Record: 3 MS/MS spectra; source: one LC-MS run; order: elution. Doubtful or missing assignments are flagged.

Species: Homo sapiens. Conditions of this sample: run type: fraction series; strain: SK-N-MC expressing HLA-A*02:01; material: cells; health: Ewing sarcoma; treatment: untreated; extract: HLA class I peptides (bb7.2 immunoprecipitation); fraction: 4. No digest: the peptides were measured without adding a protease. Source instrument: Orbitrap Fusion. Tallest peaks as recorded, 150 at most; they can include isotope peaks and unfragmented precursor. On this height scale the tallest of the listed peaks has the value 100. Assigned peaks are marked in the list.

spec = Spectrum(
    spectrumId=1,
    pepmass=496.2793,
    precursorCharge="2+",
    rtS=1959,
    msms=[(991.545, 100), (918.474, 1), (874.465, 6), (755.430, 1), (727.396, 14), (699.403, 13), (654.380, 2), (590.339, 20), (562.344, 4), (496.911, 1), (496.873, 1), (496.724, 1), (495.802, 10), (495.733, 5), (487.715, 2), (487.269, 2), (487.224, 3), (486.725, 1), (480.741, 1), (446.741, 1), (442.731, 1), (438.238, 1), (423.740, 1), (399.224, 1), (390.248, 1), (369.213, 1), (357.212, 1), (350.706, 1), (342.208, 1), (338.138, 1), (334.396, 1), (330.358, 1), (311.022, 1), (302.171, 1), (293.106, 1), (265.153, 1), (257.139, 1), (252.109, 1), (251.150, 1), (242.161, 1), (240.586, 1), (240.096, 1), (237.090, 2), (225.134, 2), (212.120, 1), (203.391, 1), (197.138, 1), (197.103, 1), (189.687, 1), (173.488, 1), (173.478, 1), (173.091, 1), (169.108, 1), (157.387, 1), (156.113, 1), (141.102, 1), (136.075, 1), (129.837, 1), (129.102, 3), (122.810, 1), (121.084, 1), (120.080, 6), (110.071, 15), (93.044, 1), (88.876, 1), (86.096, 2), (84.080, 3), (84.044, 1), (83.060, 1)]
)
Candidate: not identified

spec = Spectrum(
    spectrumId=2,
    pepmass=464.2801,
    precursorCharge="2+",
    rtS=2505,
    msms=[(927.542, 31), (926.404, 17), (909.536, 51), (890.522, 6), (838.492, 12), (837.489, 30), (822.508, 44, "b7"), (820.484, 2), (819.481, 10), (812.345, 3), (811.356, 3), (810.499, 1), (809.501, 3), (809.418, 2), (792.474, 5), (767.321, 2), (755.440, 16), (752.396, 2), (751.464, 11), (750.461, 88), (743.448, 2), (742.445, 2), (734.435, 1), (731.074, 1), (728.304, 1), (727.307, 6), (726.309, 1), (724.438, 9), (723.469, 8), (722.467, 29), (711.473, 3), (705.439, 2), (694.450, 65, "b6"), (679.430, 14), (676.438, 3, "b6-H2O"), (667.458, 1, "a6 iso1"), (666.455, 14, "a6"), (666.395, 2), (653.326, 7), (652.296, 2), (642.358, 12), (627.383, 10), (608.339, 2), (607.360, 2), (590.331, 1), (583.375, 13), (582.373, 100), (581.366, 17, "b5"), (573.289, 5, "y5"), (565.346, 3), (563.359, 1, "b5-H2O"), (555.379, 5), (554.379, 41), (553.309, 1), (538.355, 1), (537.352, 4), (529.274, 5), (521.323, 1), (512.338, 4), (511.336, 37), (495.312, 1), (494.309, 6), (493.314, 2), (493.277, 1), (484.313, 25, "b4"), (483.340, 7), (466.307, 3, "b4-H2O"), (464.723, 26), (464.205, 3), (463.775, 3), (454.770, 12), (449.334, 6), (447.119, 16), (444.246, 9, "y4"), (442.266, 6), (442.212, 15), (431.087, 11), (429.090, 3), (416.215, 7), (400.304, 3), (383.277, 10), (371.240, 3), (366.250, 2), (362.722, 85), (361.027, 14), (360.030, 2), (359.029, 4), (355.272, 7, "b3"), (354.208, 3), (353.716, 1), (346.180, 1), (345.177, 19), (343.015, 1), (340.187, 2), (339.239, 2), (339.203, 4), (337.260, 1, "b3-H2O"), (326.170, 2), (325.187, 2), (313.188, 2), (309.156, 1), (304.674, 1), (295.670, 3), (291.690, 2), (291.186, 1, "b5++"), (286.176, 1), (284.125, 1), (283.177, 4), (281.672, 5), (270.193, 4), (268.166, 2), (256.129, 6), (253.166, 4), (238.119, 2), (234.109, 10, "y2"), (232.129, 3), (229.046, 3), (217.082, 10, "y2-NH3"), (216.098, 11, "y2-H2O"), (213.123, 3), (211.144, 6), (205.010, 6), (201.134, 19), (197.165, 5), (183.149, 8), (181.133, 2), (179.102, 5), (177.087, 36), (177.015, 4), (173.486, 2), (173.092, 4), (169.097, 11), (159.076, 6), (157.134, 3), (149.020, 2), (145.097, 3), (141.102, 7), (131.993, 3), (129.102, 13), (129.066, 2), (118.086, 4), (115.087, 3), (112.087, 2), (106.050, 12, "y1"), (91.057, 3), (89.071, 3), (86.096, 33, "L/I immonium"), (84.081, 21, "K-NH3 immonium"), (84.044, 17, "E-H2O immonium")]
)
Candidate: KIIEPIQS 0.75
Probably co-isolated: RLLQAPASA/2 at m/z 463.78, with 177.09 = y2, 270.19 = b2, 345.18 = y4, 383.28 = b3, 416.22 = y5, 511.34 = b4, 582.37 = b5, 679.43 = b6, 750.46 = b7, 837.49 = b8

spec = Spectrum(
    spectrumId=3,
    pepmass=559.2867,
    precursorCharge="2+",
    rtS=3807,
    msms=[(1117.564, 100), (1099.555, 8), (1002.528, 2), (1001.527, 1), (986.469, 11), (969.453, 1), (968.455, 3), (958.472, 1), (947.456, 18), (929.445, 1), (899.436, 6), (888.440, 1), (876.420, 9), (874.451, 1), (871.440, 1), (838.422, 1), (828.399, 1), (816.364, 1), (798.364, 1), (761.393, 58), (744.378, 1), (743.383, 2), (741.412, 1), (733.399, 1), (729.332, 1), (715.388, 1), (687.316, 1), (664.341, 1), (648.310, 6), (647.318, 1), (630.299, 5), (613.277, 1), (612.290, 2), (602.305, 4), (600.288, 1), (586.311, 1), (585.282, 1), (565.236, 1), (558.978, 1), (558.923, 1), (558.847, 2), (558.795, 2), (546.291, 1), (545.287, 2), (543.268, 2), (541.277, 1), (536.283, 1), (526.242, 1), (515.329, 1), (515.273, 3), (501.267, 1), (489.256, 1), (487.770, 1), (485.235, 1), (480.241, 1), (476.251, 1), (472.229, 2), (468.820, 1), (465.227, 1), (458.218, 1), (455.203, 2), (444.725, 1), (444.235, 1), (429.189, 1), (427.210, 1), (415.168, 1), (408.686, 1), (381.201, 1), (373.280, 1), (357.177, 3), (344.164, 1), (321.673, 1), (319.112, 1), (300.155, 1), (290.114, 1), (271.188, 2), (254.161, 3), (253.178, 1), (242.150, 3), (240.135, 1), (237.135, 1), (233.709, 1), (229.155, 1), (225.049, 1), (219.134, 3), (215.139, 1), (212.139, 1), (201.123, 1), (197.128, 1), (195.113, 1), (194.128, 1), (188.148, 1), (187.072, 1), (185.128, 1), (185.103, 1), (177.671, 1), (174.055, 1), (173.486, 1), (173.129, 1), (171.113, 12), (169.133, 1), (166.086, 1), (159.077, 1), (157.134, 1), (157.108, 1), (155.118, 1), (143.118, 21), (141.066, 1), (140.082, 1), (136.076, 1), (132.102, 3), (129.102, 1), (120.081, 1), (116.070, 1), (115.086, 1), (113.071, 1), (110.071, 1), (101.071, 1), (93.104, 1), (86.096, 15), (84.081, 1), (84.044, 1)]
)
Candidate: no confident match